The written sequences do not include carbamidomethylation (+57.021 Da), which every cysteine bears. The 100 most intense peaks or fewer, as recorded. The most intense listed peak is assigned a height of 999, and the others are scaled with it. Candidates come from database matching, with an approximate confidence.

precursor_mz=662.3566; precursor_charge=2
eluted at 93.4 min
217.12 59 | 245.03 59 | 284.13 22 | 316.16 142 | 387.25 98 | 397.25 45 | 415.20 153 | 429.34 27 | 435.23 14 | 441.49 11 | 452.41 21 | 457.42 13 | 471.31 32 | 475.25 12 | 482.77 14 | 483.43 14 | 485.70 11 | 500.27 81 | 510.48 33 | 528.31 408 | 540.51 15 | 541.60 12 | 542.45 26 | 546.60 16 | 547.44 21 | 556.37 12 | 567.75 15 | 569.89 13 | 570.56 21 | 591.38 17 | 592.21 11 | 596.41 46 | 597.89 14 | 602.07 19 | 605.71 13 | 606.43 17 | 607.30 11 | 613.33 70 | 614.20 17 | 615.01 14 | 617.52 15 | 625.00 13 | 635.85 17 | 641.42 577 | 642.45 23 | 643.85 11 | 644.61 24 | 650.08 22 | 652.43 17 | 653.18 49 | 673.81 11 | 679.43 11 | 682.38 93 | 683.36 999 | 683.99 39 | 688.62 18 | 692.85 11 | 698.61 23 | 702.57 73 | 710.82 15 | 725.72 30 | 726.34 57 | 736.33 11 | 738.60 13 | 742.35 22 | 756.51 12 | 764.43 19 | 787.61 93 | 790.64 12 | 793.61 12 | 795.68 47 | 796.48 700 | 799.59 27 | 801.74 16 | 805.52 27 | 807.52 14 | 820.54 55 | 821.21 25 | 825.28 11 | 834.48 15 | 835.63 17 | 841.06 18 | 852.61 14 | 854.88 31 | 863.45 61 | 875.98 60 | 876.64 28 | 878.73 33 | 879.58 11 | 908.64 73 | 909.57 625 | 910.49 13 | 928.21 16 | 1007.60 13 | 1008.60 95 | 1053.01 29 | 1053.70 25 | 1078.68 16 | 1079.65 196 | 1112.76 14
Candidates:
#1 MIAVLIPDDGSGK[Label:13C(6)15N(2)] - 0.99
Modifications: a heavy SILAC label on K13 | Chemical formula: C51[13C]6H98N12[15N]2O19S | Matched intensity: 69% | Backbone bonds with an ion: 6 of 12 | Order not shown by the fragments: M1-I2, P7-D8, D9-K13
Explained peaks: 217.12 is a2+, 245.03 is b2+, 316.16 is b3+, 387.25 is a4+, 397.25 is b4-H2O+, 415.20 is b4+, 471.31 is y5+, 500.27 is a5+, 510.48 is b5-H2O+, 528.31 is b5+, 641.42 is b6+, 642.45 is b6+ 13C, 683.36 is y7+, 796.48 is y8+, 909.57 is y9+, 910.49 is y9+ 13C, 1008.60 is y10+, 1079.65 is y11+

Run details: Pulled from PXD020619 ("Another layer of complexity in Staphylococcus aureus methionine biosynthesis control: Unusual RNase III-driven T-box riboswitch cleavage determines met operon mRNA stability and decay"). Sample: Staphylococcus aureus subsp. aureus str. Newman. Protein cleavage by trypsin. Peptides were fragmented with CID. Fragment tolerance: 0.5 m/z.